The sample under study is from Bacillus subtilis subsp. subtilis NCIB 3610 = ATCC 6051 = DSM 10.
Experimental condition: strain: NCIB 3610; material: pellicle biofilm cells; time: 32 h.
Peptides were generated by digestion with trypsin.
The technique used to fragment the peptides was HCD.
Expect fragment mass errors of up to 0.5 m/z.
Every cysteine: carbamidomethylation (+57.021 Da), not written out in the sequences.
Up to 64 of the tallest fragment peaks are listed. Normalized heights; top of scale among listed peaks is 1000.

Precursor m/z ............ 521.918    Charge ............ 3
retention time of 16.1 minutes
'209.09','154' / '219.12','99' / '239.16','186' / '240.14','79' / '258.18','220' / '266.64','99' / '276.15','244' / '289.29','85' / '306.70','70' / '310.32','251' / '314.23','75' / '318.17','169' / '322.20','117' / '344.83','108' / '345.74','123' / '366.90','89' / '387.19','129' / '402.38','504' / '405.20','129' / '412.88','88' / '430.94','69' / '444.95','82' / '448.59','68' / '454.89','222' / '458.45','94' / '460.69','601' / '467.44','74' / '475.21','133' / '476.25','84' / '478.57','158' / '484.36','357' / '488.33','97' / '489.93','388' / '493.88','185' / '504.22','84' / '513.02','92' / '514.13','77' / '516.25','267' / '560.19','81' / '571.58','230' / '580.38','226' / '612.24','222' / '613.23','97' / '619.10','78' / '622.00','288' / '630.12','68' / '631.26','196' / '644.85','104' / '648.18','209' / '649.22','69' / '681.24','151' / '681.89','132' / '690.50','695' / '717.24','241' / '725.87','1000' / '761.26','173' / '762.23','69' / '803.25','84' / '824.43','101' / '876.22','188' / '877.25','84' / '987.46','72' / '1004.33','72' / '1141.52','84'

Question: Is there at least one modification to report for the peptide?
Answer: Nope.

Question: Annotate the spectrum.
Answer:
725.87	y12++
690.50	y11++
460.69	y11+++
402.38	b7++
484.36	y12+++
622.00	y10++
276.15	y2
580.38	b10++
648.18	y5
631.26	y5-NH3
876.22	y7
761.26	y6
387.19	y3-H2O or b10+++
405.20	y3
322.20	b3
344.83	b6++
644.85	b11++
803.25	b7
1141.52	y9
877.25	y7 isotope
560.19	b5
987.46	y8-NH3
1004.33	y8
762.23	y6 isotope
649.22	y5 isotope
630.12	y5-H2O

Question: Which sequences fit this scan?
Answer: IAHTHQDLQDEEK
P(correct): 0.99

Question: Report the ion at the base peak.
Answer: The signal at m/z 725.87 corresponds to y12++, namely the last 12 residues (AHTHQDLQDEEK), charge 2+.